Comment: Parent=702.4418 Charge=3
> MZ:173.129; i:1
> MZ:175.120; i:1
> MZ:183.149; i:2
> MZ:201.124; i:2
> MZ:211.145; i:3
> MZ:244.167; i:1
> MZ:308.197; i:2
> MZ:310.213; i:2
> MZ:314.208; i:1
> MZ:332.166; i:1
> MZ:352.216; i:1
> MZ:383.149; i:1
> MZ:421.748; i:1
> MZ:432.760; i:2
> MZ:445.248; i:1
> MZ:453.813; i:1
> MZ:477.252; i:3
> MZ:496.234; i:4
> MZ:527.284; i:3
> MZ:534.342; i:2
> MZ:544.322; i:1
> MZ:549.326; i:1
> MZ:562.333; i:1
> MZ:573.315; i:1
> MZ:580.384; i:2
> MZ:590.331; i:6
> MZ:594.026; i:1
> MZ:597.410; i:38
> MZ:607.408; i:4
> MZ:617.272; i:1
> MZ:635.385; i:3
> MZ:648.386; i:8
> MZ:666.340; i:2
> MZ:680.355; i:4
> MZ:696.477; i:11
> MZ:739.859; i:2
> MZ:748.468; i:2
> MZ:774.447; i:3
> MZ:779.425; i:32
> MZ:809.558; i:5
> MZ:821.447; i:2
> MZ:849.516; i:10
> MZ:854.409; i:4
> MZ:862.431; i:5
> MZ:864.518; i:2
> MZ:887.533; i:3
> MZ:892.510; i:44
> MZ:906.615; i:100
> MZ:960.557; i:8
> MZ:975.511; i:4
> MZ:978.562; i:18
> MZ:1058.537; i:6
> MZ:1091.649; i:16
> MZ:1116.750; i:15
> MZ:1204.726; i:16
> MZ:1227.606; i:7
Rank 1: VIAIHNMLPPLPLVPVLLR
Estimated confidence: almost certain, 99%
PTMs: none | Elemental formula: C101H173N25O21S | Calculated monoisotopic mass: 2104.2959 Da | Precursor error: +3.7 ppm | Share of listed intensity explained: 65% | Bonds covered: 10 of 18 | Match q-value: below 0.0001 | Observed mass: 2104.304 Da
Fragment annotation:
  906.62 y8+
  892.51 b8+
  597.41 y5+
  779.43 b7+
  1116.75 y10+
  696.48 y6+
  648.39 b6+
  809.56 y7+
  496.23 internal-IHNM
  607.41 y11++
  211.15 internal-LP
  864.52 a8+
  308.20 internal-LPP
  310.21 internal-PLV
  183.15 internal-LP-CO
  580.38 y5-NH3+
  534.34 b5+
  175.12 y1+
  453.81 y8++
  383.15 internal-HNM
Probable co-eluting peptide: TVLLETLFTVLR (2+), giving b2+ 201.12, b3+ 314.21, y5+ 635.39, y8+ 978.56, y9+ 1091.65, y10+ 1204.73

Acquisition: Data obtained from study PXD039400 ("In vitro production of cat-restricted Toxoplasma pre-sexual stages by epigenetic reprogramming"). Species listed for the study: Homo sapiens and Toxoplasma gondii RH. The study tests whether the transcription factors AP2XII-1 and AP2XI-2 repress merozoite genes in Toxoplasma tachyzoites. Human fibroblasts were infected with an RH strain in which both factors carry auxin-inducible degrons. The cells were treated with indole-3-acetic acid for 24, 32 or 48 h or mock-treated, and whole-proteome changes were measured in three biological replicates per condition. The sample: strain: RH AP2XII-1 mAID / AP2XI-2 mAID; material: infected human foreskin fibroblast cells; genotype: AP2XII-1 and AP2XI-2 conditional double knockdown (auxin-inducible degron); treatment: indole-3-acetic acid (AP2 depletion); time: 48 h; medium: DMEM with 10% fetal bovine serum. Peptides were generated by digestion with trypsin. For these measurements the instrument was Q Exactive HF.